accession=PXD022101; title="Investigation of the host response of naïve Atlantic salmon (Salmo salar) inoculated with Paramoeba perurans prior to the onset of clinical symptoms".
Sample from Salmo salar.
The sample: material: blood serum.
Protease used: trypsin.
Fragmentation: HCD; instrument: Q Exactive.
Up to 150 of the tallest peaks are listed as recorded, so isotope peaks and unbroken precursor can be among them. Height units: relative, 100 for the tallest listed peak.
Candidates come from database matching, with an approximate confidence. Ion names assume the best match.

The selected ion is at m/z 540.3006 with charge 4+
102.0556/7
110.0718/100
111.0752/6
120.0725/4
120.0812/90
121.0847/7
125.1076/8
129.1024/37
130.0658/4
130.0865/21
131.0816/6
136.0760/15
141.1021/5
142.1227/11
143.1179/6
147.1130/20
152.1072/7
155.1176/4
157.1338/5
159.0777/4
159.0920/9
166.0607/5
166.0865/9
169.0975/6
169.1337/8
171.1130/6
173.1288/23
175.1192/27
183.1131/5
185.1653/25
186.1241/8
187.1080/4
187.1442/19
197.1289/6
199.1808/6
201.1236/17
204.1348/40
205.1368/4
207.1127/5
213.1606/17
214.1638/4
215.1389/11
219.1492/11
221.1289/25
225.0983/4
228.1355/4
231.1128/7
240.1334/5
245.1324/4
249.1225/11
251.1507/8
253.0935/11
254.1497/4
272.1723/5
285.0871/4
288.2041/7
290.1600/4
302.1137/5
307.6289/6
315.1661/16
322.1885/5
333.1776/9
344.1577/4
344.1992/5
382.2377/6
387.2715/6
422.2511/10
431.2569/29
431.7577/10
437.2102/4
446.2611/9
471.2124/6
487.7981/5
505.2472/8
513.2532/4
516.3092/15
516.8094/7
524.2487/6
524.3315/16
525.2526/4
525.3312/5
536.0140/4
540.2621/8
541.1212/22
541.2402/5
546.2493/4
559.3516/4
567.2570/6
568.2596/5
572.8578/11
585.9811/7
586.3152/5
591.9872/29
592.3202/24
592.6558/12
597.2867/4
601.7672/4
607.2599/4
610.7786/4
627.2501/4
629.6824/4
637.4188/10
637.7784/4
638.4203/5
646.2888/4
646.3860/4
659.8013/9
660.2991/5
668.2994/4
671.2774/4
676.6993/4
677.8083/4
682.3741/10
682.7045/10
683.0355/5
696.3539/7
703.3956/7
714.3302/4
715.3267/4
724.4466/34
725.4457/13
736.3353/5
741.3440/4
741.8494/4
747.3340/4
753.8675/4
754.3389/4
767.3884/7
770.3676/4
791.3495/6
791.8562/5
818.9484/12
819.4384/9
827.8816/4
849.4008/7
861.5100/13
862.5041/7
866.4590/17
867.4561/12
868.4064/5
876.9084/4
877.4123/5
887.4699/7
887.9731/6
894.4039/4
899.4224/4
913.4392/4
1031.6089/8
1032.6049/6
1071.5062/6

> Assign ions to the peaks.
- 175.1192: y(1) +R
- 288.2041: y(2) +L
- 387.2715: y(3) +V
- 524.3315: y(4) +H
- 637.4188: y(5) +L
- 724.4466: y(6) +S
- 861.5100: y(7) +H
- 431.2569: y(7)++
- 487.7981: y(8)++ +L
- 1031.6089: y(9) +G
- 516.3092: y(9)++
- 572.8578: y(10)++ +L
- 382.2377: y(10)+++
- 646.3860: y(11)++ +F
- 818.9484: y(14)++ +DET
- 887.4699: y(15)++ +H
- 591.9872: y(15)+++
- 629.6824: y(16)+++ +L
- 682.3741: y(18)+++ +SA
- 201.1236: b(2) +LS
- 422.2511: y(7)-H2O++
- 183.1131: b(2)-H2O
- 254.1497: b(3)-H2O
- 849.4008: b(8)-H2O
- 173.1288: a(2)
- 131.0816: internal SA-CO
- 143.1179: internal LG-CO
- 159.0777: internal SA
- 171.1130: internal LG
- 185.1653: internal VL-CO
- 213.1606: internal VL
- 221.1289: internal TF-CO
- 225.0983: internal HS
- 231.1128: internal TF-H2O
- 249.1225: internal TF
- 251.1507: internal LH
- 253.0935: internal HD
- 322.1885: internal ALH
- 102.0556: E immonium
- 110.0718: H immonium
- 120.0812: F immonium
- 111.0752: H immonium iso1
- 121.0847: F immonium iso1
- 214.1638: internal VL iso1
- 431.7577: y(7)++ iso1
- 516.8094: y(9)++ iso1
- 525.3312: y(4) iso1
- 592.3202: y(15)+++ iso1
- 592.6558: y(15)+++ iso2
- 638.4203: y(5) iso1
- 682.7045: y(18)+++ iso1
- 683.0355: y(18)+++ iso2
- 725.4457: y(6) iso1
- 887.9731: y(15)++ iso1
- 1032.6049: y(9) iso1

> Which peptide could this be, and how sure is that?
{"LSALHDETFLGLHSLHVLR": "confident"}

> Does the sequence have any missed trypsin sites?
No site was missed.